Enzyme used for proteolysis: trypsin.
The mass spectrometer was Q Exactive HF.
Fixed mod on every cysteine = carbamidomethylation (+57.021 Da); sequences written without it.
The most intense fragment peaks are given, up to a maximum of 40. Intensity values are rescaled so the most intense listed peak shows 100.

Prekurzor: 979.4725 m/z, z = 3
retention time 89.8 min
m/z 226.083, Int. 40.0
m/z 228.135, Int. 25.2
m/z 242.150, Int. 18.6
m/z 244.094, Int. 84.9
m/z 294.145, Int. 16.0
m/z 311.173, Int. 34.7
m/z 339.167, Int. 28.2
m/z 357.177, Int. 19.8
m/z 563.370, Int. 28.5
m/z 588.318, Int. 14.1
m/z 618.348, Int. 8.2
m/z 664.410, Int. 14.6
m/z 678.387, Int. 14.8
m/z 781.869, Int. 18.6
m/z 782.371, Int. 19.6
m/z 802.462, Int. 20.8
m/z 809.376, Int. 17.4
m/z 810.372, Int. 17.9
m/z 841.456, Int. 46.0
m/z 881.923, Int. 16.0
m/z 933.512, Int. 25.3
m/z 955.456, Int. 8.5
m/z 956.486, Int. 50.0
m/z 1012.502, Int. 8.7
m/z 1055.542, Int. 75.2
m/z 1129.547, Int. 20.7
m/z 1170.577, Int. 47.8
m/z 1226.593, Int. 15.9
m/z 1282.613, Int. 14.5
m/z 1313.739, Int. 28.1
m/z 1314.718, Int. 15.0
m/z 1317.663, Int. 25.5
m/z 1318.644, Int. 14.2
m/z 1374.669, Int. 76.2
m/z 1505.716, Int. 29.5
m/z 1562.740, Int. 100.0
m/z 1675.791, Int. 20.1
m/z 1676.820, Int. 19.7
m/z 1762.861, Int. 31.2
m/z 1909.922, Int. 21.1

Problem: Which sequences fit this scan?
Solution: ENIQDNISLFSLGMGFDVDYDFLKR, 99%

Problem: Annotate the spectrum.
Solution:
226.083,b2-H2O
228.135,int. NI
242.150,int. IQ
244.094,b2
339.167,b3-H2O
357.177,b3
563.370,y4
678.387,y5
781.869,y13^2+
782.371,y13^2+ M+1
809.376,b7-H2O
810.372,b7-NH3
841.456,y6
881.923,y15^2+
955.456,y16^2+
956.486,y7
1055.542,y8
1170.577,y9
1226.593,y21^2+
1317.663,y10
1374.669,b12
1505.716,y12
1562.740,b14
1675.791,y14
1762.861,y15
1909.922,y16

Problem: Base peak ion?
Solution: The ion b14 accounts for m/z 1562.740: the first 14 residues (ENIQDNISLFSLGM), charge 1+.

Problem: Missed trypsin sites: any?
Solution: Total missed: 1 (after K24).

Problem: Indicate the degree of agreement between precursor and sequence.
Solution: With a calculated m/z of 979.4760, the error comes to -3.6 ppm.